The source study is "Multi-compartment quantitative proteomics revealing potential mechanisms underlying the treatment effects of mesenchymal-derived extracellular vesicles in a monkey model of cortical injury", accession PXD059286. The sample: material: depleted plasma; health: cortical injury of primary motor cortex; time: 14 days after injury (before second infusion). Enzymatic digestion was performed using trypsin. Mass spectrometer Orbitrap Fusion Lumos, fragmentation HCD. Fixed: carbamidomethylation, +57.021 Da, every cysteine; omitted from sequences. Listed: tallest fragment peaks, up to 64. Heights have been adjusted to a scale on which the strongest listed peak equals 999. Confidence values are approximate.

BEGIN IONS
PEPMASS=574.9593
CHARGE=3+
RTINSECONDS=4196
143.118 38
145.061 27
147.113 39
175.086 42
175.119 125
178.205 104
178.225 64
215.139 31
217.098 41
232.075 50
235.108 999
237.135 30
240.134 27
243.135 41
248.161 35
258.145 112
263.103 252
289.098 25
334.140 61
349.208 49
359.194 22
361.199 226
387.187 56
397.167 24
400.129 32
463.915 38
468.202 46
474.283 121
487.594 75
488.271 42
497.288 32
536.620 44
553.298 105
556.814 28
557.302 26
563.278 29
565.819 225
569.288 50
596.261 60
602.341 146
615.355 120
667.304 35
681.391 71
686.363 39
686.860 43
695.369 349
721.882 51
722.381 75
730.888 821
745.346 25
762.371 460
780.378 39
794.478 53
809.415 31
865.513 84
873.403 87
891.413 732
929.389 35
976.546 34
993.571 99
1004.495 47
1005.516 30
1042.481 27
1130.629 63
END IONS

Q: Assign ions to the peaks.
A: [(235.108, "a2"), (730.888, "y13++"), (695.369, "y12++"), (263.103, "b2"), (565.819, "y10++"), (615.355, "y11++"), (553.298, "y5"), (993.571, "y9"), (865.513, "y8"), (487.594, "y13+++"), (722.381, "y13-NH3++"), (681.391, "y6"), (1130.629, "y10"), (334.140, "b3"), (794.478, "y7"), (721.882, "y13-H2O++"), (232.075, "int. AC"), (569.288, "p-NH3+++"), (349.208, "y3"), (468.202, "int. ACVH"), (536.620, "y14+++"), (686.860, "y12-NH3++"), (147.113, "y1"), (686.363, "y12-H2O++"), (463.915, "y12+++"), (248.161, "y2"), (929.389, "b8"), (976.546, "y9-NH3"), (497.288, "y9++"), (237.135, "int. VH"), (556.814, "y10-H2O++"), (1042.481, "b9"), (557.302, "y10-NH3++"), (397.167, "int. CVH")]

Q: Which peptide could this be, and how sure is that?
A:
1. DFACVHQALKGFTTK [99%]